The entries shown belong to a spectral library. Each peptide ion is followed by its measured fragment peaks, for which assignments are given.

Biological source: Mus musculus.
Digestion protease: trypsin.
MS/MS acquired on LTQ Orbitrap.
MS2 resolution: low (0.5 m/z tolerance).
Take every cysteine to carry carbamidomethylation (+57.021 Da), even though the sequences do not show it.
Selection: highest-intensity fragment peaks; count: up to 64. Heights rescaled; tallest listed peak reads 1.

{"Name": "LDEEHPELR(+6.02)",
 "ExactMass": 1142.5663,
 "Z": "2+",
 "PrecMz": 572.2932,
 "mass_to_charge": [178.49, 181.38, 199.43, 227.48, 229.10, 259.25, 293.75, 294.57, 323.08, 330.51, 358.96, 366.49, 378.31, 384.79, 386.08, 395.39, 396.56, 397.18, 427.33, 436.39, 449.28, 457.37, 458.39, 459.25, 471.58, 477.41, 482.60, 486.92, 499.43, 505.74, 511.19, 515.64, 519.54, 520.38, 521.28, 536.41, 541.50, 544.00, 553.29, 554.40, 555.40, 562.97, 578.32, 579.05, 595.97, 597.13, 606.34, 624.22, 656.43, 657.42, 722.29, 786.46, 787.55, 822.59, 850.36, 861.45, 898.91, 900.08, 901.60, 914.15, 915.42, 945.25, 963.33, 982.53],
 "ab": [0.028, 0.150, 0.024, 0.023, 0.086, 0.052, 0.198, 0.100, 0.026, 0.040, 0.028, 0.027, 0.054, 0.082, 0.032, 0.047, 0.026, 0.031, 0.033, 0.075, 0.459, 0.061, 0.262, 0.047, 0.078, 0.064, 0.066, 0.031, 0.079, 0.039, 0.041, 0.183, 0.223, 1.000, 0.035, 0.035, 0.050, 0.026, 0.198, 0.201, 0.051, 0.630, 0.043, 0.026, 0.055, 0.031, 0.064, 0.507, 0.169, 0.360, 0.040, 0.055, 0.042, 0.032, 0.358, 0.047, 0.026, 0.037, 0.025, 0.085, 0.087, 0.027, 0.030, 0.024],
 "assignment": ["", "", "", "", "b(2)", "", "", "", "", "", "", "", "", "y(6)-H2O²⁺", "", "", "", "", "", "", "y(7)-H2O²⁺", "", "y(7)²⁺", "", "", "", "", "", "", "", "", "y(8)²⁺", "", "y(4)", "y(4) isotope", "", "", "", "", "", "", "precursor-H2O²⁺", "", "", "", "", "b(5)-H2O", "b(5)", "", "y(5)", "", "y(6)", "", "", "b(7)", "", "", "", "", "", "y(7)", "", "", ""]}
P(correct): 0.99

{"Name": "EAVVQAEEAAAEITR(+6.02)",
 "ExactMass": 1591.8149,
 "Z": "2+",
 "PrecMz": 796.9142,
 "mass_to_charge": [282.17, 344.27, 395.45, 399.02, 496.18, 506.27, 524.34, 580.46, 594.51, 595.46, 598.20, 624.50, 625.50, 646.84, 647.55, 649.18, 664.99, 666.48, 694.97, 695.90, 704.14, 705.14, 725.49, 726.52, 727.44, 736.49, 737.49, 739.89, 752.53, 753.42, 754.50, 778.40, 779.33, 780.45, 787.45, 788.29, 838.49, 839.58, 840.49, 848.45, 849.45, 856.41, 866.58, 870.66, 927.58, 980.48, 995.61, 998.64, 1002.44, 1051.74, 1066.54, 1069.46, 1095.44, 1103.64, 1176.67, 1194.64, 1198.60, 1291.93, 1292.93, 1293.80, 1294.75, 1311.56, 1406.82, 1412.51],
 "ab": [0.088, 0.104, 0.255, 0.089, 0.137, 0.095, 0.913, 0.230, 0.089, 0.855, 0.182, 0.149, 0.104, 0.333, 0.597, 0.093, 0.095, 0.707, 0.134, 0.244, 0.899, 0.180, 0.369, 0.322, 0.132, 0.095, 0.473, 0.148, 0.128, 0.442, 0.260, 0.197, 1.000, 0.266, 0.547, 0.165, 0.265, 0.211, 0.098, 0.119, 0.114, 0.123, 0.412, 0.086, 0.275, 0.137, 0.561, 0.508, 0.110, 0.109, 0.844, 0.510, 0.096, 0.172, 0.098, 0.728, 0.335, 0.332, 0.644, 0.735, 0.088, 0.450, 0.086, 0.115],
 "assignment": ["b(3)-H2O or y(2)", "", "y(3)", "", "", "", "y(4)", "b(6)-H2O", "", "y(5)", "y(11)²⁺ or b(6)", "", "", "", "y(12)²⁺", "", "", "y(6)", "", "", "", "", "", "", "b(7)", "", "y(7)", "", "", "", "", "", "", "", "precursor-H2O²⁺", "", "b(8)-H2O", "", "", "", "", "b(8)", "y(8)", "", "b(9)", "b(10)-H2O", "y(9)", "b(10)", "", "", "y(10)", "b(11)", "", "", "y(11)-H2O", "y(11)", "b(12)", "", "", "y(12)", "y(12) isotope", "", "", ""]}
P(correct): 0.99

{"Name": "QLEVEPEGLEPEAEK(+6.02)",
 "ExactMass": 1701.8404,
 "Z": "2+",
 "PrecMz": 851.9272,
 "mass_to_charge": [353.36, 371.34, 452.48, 453.31, 468.27, 552.98, 579.56, 581.34, 582.42, 585.66, 586.49, 599.31, 600.32, 603.37, 604.40, 620.29, 621.36, 622.40, 672.42, 679.65, 706.44, 708.45, 715.61, 716.45, 728.18, 742.12, 790.56, 807.54, 808.59, 809.50, 811.77, 812.51, 813.64, 820.16, 833.54, 834.44, 835.43, 842.24, 843.02, 878.63, 889.47, 956.49, 973.63, 1083.48, 1084.55, 1085.68, 1100.70, 1101.71, 1102.71, 1104.46, 1106.43, 1124.61, 1169.72, 1170.78, 1215.68, 1233.03, 1233.72, 1247.60, 1248.52, 1249.54, 1289.36, 1290.50, 1332.70, 1461.76],
 "ab": [0.039, 0.056, 0.038, 0.055, 0.046, 0.073, 0.200, 0.059, 0.081, 0.312, 0.043, 0.123, 0.047, 0.051, 0.085, 0.045, 0.075, 0.149, 0.059, 0.073, 0.063, 0.159, 0.111, 0.091, 0.037, 0.078, 0.042, 0.053, 0.414, 0.115, 0.064, 0.066, 0.039, 0.044, 0.212, 0.590, 0.142, 0.304, 0.705, 0.097, 0.051, 0.039, 0.039, 0.044, 0.065, 0.042, 0.040, 0.049, 0.060, 1.000, 0.050, 0.116, 0.061, 0.036, 0.051, 0.084, 0.151, 0.045, 0.076, 0.038, 0.041, 0.039, 0.098, 0.070],
 "assignment": ["", "b(3)", "b(4)-H2O", "b(4)-NH3", "", "y(10)²⁺", "y(5)", "b(5)-H2O", "b(5)-NH3", "", "", "b(5)", "b(5) isotope", "", "", "", "", "", "", "", "", "y(6)", "", "", "", "", "", "b(7)-H2O", "b(7)-NH3", "b(7)-NH3 isotope", "", "", "", "", "", "", "", "", "precursor-H2O²⁺", "y(8)", "", "", "", "", "", "", "", "", "", "y(10)", "", "b(10)", "", "", "y(11)-H2O", "", "y(11)", "", "", "", "", "", "y(12)", "y(13)"]}
P(correct): 0.99

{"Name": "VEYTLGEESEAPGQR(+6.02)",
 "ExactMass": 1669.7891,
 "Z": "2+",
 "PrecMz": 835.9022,
 "mass_to_charge": [446.32, 462.37, 463.41, 464.41, 491.28, 523.34, 534.35, 535.30, 588.29, 589.34, 606.37, 622.19, 663.52, 670.31, 671.41, 688.31, 689.30, 713.33, 720.36, 721.78, 722.44, 727.72, 736.58, 743.38, 745.65, 750.40, 774.43, 791.78, 792.45, 793.51, 799.44, 814.19, 817.53, 818.44, 819.44, 822.51, 826.77, 827.65, 879.54, 880.51, 903.35, 921.49, 922.52, 951.31, 1008.45, 1009.52, 1065.61, 1066.57, 1119.46, 1120.51, 1137.42, 1138.46, 1178.82, 1179.64, 1180.51, 1181.48, 1190.52, 1191.54, 1208.00, 1208.62, 1209.56, 1279.71, 1490.56, 1491.73],
 "ab": [0.035, 0.040, 1.000, 0.069, 0.041, 0.034, 0.501, 0.054, 0.053, 0.040, 0.060, 0.033, 0.118, 0.028, 0.029, 0.050, 0.053, 0.038, 0.028, 0.131, 0.046, 0.027, 0.115, 0.029, 0.124, 0.140, 0.045, 0.026, 0.087, 0.108, 0.026, 0.030, 0.106, 0.164, 0.203, 0.104, 0.057, 0.044, 0.126, 0.027, 0.033, 0.045, 0.027, 0.031, 0.094, 0.033, 0.312, 0.082, 0.103, 0.038, 0.240, 0.103, 0.058, 0.026, 0.119, 0.028, 0.290, 0.112, 0.068, 0.548, 0.199, 0.048, 0.035, 0.034],
 "assignment": ["y(4)-NH3", "", "y(4)", "y(4) isotope", "", "", "y(5)", "y(5) isotope", "b(5)-H2O", "", "b(5)", "", "y(6) or b(6)", "", "", "", "", "", "", "y(13)²⁺", "", "", "", "", "", "y(7)", "b(7)-H2O", "", "b(7)", "", "", "", "", "", "", "", "", "", "y(8)", "y(8) isotope", "b(8)-H2O", "b(8)", "b(8) isotope", "", "y(9) or b(9)", "", "y(10)", "y(10) isotope", "b(10)-H2O", "b(10)-H2O isotope", "b(10)", "b(10) isotope", "y(11)", "y(11) isotope", "", "", "b(11)-H2O", "b(11)-H2O isotope", "", "b(11)", "b(11) isotope", "y(12)", "b(14)", "b(14) isotope"]}
P(correct): 0.99